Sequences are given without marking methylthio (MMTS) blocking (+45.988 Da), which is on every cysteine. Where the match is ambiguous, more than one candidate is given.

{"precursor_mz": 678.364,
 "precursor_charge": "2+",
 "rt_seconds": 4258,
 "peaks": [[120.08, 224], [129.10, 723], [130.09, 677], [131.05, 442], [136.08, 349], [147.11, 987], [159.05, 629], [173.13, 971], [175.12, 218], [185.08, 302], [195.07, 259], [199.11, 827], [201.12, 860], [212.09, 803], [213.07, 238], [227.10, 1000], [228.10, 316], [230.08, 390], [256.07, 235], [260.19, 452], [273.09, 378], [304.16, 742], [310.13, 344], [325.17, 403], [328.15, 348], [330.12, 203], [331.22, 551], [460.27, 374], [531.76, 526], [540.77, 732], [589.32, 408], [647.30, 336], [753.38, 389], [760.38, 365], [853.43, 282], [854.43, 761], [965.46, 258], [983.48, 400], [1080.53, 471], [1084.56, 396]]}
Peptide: TVAPNLLEVDER
Conf.: firm
Mods: none | Chemical formula: C58H98N16O21 | Monoisotopic mass: 1354.7092 Da | Intensity explained: 20% | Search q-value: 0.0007 | Measured neutral mass: 1354.713 Da | Residues whose order the peaks leave open: T1-V2, P4-L6, E8-D10
Matched peaks: a2+ 173.13, y1+ 175.12, b2+ 201.12, y2+ 304.16, y5+ 647.30, y6+ 760.38, y9+ 1084.56

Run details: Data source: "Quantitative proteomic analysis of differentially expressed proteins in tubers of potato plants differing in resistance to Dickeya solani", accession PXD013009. The biological material was derived from Solanum tuberosum. Lyophilized tuber tissue solubilized in ammonium bicarbonate/SDS, acetone precipitated, Lys-C and trypsin digested; nanoACQUITY BEH C18 nano-LC (5-35% acetonitrile, 180 min) coupled to Q Exactive, data-dependent MS/MS. Digestion was done with trypsin. The spectra were recorded on Q Exactive.